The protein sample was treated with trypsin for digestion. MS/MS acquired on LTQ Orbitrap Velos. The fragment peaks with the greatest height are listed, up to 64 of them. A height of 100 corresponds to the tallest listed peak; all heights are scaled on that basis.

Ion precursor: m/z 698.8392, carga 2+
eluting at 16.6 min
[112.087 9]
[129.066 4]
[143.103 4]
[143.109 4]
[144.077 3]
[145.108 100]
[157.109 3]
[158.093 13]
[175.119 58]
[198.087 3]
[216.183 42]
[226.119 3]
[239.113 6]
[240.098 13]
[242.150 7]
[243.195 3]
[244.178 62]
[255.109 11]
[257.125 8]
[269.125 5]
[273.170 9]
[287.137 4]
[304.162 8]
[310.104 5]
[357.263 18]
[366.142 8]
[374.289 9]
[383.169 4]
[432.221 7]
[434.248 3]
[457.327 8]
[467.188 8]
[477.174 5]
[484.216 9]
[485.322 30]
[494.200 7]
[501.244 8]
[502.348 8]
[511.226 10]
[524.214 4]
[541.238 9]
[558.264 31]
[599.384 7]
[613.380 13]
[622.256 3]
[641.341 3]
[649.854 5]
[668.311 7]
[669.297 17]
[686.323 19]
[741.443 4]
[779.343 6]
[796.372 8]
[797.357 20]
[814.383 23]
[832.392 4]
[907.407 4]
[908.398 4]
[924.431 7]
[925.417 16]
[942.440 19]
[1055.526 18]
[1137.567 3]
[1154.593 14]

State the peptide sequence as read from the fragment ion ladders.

In neutral form, the 2+ precursor at m/z 698.8392 has a mass of 1395.664 Da.

In the y series, reading runs from the C-terminus and begins at water plus a proton (19.018):
y1 175.119: +156.101 = R
y2 304.162: +129.043 = E
y3 432.221: +128.059 = Q
Gap between the last y ion and the whole peptide (MH+): 964.45 = an unresolved gap

b ladder, starting at 1.007 for a proton, read from the N-terminus:
b1 244.178: +243.171 = V with the terminal +144.10
b2 357.263: +113.085 = L/I
b3 485.322: +128.059 = Q
b4 613.380: +128.058 = Q
b5 741.443: +128.063 = Q

From b 741.443, y 432.221 and the neutral mass: 224.01 = an unresolved gap

From these steps alone: [+144.1021]-VLQQQ{224.01}QER. Read L as L or I.

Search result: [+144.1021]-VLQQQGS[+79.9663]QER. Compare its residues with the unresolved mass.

GS[+79.9663] accounts for the 224.01 gap (calc. 224.020).
Whole peptide: calculated 1395.663 Da, measured 1395.664.

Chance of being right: 99%
Matched peaks:
imm(R-NH3) 112.087
intact tag 145.108
y1-H2O 157.109
y1-NH3 158.093
y1 175.119
a1 216.183
internal LQ 242.150
b1 244.178
internal QQ 257.125
y2-NH3 287.137
y2 304.162
b2 357.263
y3 432.221
a3 457.327
b3 485.322
y4-H3PO4 501.244
y5-H3PO4 558.264
b4 613.380
precursor-H3PO4 2+ 649.854
y6-H3PO4 686.323
b5 741.443
y7-H3PO4 814.383
y8-H3PO4 942.440
y9-H3PO4 1055.526